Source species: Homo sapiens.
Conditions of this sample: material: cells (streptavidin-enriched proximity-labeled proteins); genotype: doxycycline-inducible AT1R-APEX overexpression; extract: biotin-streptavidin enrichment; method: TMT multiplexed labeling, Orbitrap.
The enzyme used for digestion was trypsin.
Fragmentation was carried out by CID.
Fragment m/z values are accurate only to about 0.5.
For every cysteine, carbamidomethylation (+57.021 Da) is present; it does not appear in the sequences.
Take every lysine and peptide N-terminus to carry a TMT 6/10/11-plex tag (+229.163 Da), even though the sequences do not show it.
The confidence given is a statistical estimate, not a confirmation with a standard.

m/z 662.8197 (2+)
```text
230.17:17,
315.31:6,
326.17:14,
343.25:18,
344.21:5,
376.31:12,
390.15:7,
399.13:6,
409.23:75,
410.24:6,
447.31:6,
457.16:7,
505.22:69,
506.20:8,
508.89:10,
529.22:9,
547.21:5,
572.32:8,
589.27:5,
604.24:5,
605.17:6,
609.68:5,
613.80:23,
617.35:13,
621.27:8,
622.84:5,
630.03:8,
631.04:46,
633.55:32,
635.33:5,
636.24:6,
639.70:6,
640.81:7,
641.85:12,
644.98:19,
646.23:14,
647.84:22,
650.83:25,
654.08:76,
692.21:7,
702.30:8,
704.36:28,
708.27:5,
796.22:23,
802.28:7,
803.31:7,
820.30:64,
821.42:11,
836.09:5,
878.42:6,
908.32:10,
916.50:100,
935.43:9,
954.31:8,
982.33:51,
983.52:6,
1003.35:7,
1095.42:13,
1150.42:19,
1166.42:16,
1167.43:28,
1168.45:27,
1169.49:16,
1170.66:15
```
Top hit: CDQYWPAR (confidence 0.99)
Calculated monoisotopic mass: 1323.6233 Da | Share of listed intensity explained: 37% | Source protein: Receptor-type tyrosine-protein phosphatase F (PTPRF, P10586) | Residues: 1460-1467 | Precursor neutral mass: 1323.625 Da
What each peak is:
```text
230.17:17 ?,
315.31:6 ?,
326.17:14 y3-17,
343.25:18 y3,
344.21:5 ?,
376.31:12 ?,
390.15:7 b1,
399.13:6 ?,
409.23:75 ?,
410.24:6 ?,
447.31:6 ?,
457.16:7 ?,
505.22:69 b2,
506.20:8 b2+i,
508.89:10 ?,
529.22:9 y4,
547.21:5 ?,
572.32:8 ?,
589.27:5 ?,
604.24:5 ?,
605.17:6 a3,
609.68:5 ?,
613.80:23 ?,
617.35:13 ?,
621.27:8 ?,
622.84:5 ?,
630.03:8 ?,
631.04:46 ?,
633.55:32 ?,
635.33:5 ?,
636.24:6 ?,
639.70:6 ?,
640.81:7 ?,
641.85:12 ?,
644.98:19 ?,
646.23:14 ?,
647.84:22 ?,
650.83:25 ?,
654.08:76 parent-18^2,
692.21:7 y5,
702.30:8 ?,
704.36:28 ?,
708.27:5 ?,
796.22:23 b4,
802.28:7 y6-18,
803.31:7 y6-17,
820.30:64 y6,
821.42:11 y6+i,
836.09:5 ?,
878.42:6 ?,
908.32:10 ?,
916.50:100 ?,
935.43:9 y7,
954.31:8 a5,
982.33:51 b5,
983.52:6 b5+i,
1003.35:7 ?,
1095.42:13 ?,
1150.42:19 b7,
1166.42:16 ?,
1167.43:28 ?,
1168.45:27 ?,
1169.49:16 ?,
1170.66:15 ?
```